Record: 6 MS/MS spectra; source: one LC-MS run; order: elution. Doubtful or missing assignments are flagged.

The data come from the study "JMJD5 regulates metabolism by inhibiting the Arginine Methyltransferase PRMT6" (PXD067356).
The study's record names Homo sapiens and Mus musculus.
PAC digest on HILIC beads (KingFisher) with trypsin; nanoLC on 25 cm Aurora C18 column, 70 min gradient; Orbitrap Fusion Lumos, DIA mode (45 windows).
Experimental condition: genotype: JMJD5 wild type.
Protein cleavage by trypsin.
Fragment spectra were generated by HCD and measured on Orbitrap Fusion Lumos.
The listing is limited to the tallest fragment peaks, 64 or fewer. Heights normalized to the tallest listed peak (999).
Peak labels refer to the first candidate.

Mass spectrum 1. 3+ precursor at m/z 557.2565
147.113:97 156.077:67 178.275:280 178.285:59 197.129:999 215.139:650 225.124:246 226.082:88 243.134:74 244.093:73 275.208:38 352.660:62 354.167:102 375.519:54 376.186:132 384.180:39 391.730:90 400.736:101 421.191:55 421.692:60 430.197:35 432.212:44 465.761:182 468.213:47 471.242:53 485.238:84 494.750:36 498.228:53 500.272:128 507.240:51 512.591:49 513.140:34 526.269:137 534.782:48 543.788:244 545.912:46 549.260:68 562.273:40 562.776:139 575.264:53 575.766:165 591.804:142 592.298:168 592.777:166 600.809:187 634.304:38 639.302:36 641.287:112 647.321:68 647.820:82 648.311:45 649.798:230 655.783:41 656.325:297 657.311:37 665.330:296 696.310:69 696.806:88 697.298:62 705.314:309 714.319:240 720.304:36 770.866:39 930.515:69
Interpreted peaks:
147.113	y(1)
275.208	y(2)
930.515	y(8)
465.761	y(8) 2+
549.260	y(9) 2+
592.777	y(10) 2+
649.798	y(11) 2+
714.319	y(12) 2+
770.866	y(13) 2+
243.134	b(2)
500.272	y(9)-H3PO4 2+
543.788	y(10)-H3PO4 2+
600.809	y(11)-H3PO4 2+
641.287	y(11)-NH3 2+
665.330	y(12)-H3PO4 2+
705.314	y(12)-H2O 2+
225.124	b(2)-H2O
354.167	b(3)-H2O
468.213	b(4)-H2O
215.139	a(2)
226.082	internal EN-H2O
244.093	internal EN
Proposed peptides:
* EIENSS(+79.97)PNRNSSKK [almost certain]
Elemental formula: C63H109N22O29P
Theoretical neutral mass: 1668.7468 Da
Cleavages seen: 8 of 13
Species: Homo sapiens

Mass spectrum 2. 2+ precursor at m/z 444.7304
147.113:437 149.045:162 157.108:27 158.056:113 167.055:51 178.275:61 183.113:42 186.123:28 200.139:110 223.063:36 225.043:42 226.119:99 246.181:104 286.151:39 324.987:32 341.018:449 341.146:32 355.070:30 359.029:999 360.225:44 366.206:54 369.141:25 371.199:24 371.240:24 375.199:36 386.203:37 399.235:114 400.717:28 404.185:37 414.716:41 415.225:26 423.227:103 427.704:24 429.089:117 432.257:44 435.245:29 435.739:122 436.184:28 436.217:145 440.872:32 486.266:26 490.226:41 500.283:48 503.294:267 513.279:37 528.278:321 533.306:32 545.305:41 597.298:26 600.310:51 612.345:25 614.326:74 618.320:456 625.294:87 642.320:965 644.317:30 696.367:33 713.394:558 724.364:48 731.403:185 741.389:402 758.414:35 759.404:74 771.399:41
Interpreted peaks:
147.113	y(1)
432.257	y(3)
503.294	y(4)
618.320	y(5)
731.403	y(6)
366.206	y(6) 2+
158.056	b(1)
415.225	y(3)-NH3
486.266	y(4)-NH3
600.310	y(5)-H2O
713.394	y(6)-H2O
369.141	b(3)-NH3
436.217	precursor-NH3 2+
Proposed peptides:
* (+43.01)-NLDAREK [highly likely]
Elemental formula: C35H61N13O14
Theoretical neutral mass: 887.4461 Da
Cleavages seen: 5 of 6
Species: Homo sapiens

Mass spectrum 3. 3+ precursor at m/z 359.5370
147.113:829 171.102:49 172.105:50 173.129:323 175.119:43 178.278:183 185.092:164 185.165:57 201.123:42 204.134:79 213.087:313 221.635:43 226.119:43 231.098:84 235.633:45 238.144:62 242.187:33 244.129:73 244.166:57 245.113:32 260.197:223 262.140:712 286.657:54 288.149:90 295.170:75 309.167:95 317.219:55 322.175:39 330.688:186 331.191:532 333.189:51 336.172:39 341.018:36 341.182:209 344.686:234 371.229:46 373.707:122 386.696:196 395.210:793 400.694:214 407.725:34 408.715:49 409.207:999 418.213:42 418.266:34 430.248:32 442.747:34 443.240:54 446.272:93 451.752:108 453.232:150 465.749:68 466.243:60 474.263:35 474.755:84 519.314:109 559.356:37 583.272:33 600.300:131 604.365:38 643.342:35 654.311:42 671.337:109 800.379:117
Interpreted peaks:
147.113	y(1)
260.197	y(2)
235.633	b(3) 2+
309.167	b(4) 2+
344.686	b(5) 2+
409.207	b(6) 2+
465.749	b(7) 2+
242.187	y(2)-H2O
371.229	y(3)-H2O
221.635	y(4)-H2O 2+
295.170	y(5)-H2O 2+
453.232	b(3)-NH3
600.300	b(4)-NH3
671.337	b(5)-NH3
336.172	b(5)-NH3 2+
800.379	b(6)-NH3
400.694	b(6)-NH3 2+
Proposed peptides:
* (+43.01)-RRNFAELK [more likely than not]

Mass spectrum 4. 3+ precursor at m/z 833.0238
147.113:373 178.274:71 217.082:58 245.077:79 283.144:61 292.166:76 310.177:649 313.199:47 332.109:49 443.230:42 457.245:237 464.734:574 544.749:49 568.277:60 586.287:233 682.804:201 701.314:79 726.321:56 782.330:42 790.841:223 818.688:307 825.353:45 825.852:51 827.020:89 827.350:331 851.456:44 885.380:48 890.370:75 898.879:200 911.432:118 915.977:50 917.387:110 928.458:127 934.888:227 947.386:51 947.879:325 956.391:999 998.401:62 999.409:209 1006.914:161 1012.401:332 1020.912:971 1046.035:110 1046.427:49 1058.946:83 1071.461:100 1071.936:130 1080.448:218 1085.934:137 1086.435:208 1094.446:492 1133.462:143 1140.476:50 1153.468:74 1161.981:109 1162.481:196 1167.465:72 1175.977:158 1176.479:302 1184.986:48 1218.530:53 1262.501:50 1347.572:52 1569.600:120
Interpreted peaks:
147.113	y(1)
310.177	y(2)
457.245	y(3)
586.287	y(4)
701.314	y(5)
917.387	y(7)
1046.427	y(8)
1133.462	y(9)
1262.501	y(10)
1569.600	y(12)
313.199	b(2)
928.458	b(7)
464.734	b(7) 2+
544.749	b(8) 2+
682.804	b(10) 2+
726.321	b(11) 2+
790.841	b(12) 2+
898.879	b(14) 2+
956.391	b(15) 2+
1020.912	b(16) 2+
1094.446	b(17) 2+
1175.977	b(18) 2+
292.166	y(2)-H2O
568.277	y(4)-H2O
1161.981	y(18)-H2O 2+
1162.481	y(18)-NH3 2+
911.432	b(7)-NH3
1071.461	b(8)-NH3
1218.530	b(9)-NH3
1347.572	b(10)-NH3
782.330	b(12)-NH3 2+
825.353	b(13)-H2O 2+
825.852	b(13)-NH3 2+
890.370	b(14)-NH3 2+
947.386	b(15)-H2O 2+
947.879	b(15)-NH3 2+
1012.401	b(16)-NH3 2+
1085.934	b(17)-NH3 2+
1167.465	b(18)-NH3 2+
827.020	precursor-H2O 3+
827.350	precursor-NH3 3+
217.082	internal ES
245.077	internal ED
332.109	internal SED
1086.435	b(17)-NH3 2+ isotope
1176.479	b(18) 2+ isotope
Proposed peptides:
* (+43.01)-LRTNREDC(+57.02)FESESEDEFYK [about even]

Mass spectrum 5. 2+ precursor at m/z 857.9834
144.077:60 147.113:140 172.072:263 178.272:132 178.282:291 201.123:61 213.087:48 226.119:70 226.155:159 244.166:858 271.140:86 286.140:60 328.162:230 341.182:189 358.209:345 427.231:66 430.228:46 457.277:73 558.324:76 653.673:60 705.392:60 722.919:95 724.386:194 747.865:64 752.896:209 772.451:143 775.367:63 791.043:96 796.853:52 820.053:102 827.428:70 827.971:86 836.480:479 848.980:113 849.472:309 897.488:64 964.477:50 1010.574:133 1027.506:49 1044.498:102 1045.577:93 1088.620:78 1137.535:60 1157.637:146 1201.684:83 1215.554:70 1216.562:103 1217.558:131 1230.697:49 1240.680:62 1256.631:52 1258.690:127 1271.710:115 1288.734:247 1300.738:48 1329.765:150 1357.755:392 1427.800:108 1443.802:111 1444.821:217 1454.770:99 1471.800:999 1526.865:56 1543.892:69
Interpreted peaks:
147.113	y(1)
244.166	y(2)
358.209	y(3)
457.277	y(4)
558.324	y(5)
705.392	y(6)
1088.620	y(9)
1288.734	y(11)
1444.821	y(13)
722.919	y(13) 2+
1543.892	y(14)
772.451	y(14) 2+
172.072	b(1)
271.140	b(2)
328.162	b(3)
427.231	b(4)
897.488	b(8)
1010.574	b(9)
1157.637	b(10)
1258.690	b(11)
1357.755	b(12)
1471.800	b(13)
226.155	y(2)-H2O
341.182	y(3)-NH3
1271.710	y(11)-NH3
1427.800	y(13)-NH3
1526.865	y(14)-NH3
1240.680	b(11)-H2O
1454.770	b(13)-NH3
144.077	a(1)
1230.697	a(11)
1329.765	a(12)
1443.802	a(13)
848.980	precursor-H2O 2+
849.472	precursor-NH3 2+
201.123	internal SL
Proposed peptides:
* (+43.01)-QVGVSLNRIFTVNPK [highly likely]
Elemental formula: C76H127N23O22
Theoretical neutral mass: 1713.9526 Da
Cleavages seen: 12 of 14

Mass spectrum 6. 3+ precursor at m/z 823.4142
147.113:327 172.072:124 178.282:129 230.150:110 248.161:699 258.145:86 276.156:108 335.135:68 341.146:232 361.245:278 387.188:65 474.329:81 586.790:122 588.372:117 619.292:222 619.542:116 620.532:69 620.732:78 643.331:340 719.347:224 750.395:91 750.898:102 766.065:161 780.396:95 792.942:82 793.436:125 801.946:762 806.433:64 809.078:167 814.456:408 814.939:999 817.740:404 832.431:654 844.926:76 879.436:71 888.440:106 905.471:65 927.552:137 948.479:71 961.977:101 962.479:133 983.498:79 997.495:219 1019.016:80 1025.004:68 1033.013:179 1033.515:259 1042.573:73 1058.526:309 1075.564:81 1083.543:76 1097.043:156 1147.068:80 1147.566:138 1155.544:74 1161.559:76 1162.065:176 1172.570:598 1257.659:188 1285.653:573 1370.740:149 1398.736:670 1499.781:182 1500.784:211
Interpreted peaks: nothing assigned
Proposed peptides: not identified